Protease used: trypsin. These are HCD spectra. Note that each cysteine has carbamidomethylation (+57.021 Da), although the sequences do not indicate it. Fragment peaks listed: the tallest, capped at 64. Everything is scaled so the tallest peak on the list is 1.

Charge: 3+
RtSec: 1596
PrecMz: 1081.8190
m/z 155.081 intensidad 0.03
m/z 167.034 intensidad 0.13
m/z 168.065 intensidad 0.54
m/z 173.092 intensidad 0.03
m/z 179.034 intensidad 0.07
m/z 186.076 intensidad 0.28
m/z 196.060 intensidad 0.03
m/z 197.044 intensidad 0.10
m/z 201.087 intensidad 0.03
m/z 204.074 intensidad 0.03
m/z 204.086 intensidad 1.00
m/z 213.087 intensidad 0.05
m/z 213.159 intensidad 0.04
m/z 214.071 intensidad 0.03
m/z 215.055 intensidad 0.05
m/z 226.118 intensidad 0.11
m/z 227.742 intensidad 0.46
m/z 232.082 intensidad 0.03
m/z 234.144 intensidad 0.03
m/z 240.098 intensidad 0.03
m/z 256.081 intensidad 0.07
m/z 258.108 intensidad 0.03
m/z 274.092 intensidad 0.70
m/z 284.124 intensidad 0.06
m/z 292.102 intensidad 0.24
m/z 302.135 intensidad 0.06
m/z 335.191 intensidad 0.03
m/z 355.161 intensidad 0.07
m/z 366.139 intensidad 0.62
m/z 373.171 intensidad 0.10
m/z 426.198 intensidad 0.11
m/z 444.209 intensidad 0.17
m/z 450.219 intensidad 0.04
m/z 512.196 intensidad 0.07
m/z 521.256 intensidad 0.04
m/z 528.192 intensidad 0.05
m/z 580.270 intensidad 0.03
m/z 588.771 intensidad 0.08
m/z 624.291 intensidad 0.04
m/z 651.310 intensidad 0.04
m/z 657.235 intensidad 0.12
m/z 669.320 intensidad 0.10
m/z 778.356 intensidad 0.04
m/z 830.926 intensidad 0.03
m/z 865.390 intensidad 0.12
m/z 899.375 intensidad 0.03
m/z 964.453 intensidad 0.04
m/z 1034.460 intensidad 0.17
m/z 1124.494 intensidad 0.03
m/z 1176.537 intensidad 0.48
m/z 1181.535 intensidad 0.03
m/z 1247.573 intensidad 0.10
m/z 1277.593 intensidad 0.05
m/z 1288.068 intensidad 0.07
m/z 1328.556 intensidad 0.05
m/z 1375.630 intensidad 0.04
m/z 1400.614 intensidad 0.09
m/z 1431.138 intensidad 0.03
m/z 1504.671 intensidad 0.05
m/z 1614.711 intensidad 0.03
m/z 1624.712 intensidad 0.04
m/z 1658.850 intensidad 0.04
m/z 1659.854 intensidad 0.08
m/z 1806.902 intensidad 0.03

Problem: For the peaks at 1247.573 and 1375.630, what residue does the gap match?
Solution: Gap of 128.057 observed, consistent with residue mass 128.059 for glutamine (Q).

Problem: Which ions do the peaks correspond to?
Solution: 155.081 -> b2-H2O; 173.092 -> b2; 234.144 -> y2; 240.098 -> internal-GEA-H2O; 258.108 -> internal-GEA; 284.124 -> b3-H2O; 302.135 -> b3; 335.191 -> y3; 355.161 -> b4-H2O; 373.171 -> b4; 426.198 -> b5-H2O; 444.209 -> b5; 450.219 -> y4; 521.256 -> y5; 580.270 -> internal-PQPQE; 588.771 -> y11 2+; 624.291 -> y12 2+; 651.310 -> b7-H2O; 669.320 -> b7; 778.356 -> y7; 865.390 -> y8; 964.453 -> y9; 1176.537 -> y11; 1181.535 -> b12; 1247.573 -> y12; 1288.068 -> y25 2+; 1375.630 -> y13; 1400.614 -> y27 2+; 1504.671 -> y14

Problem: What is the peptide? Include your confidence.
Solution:
1. ATEAAPQPQEASGEAEATEQAPDVSEQADTSK, probability 0.99

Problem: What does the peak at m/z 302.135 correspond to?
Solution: m/z 302.135 corresponds to b3, i.e. the first 3 residues (ATE), charge 1+.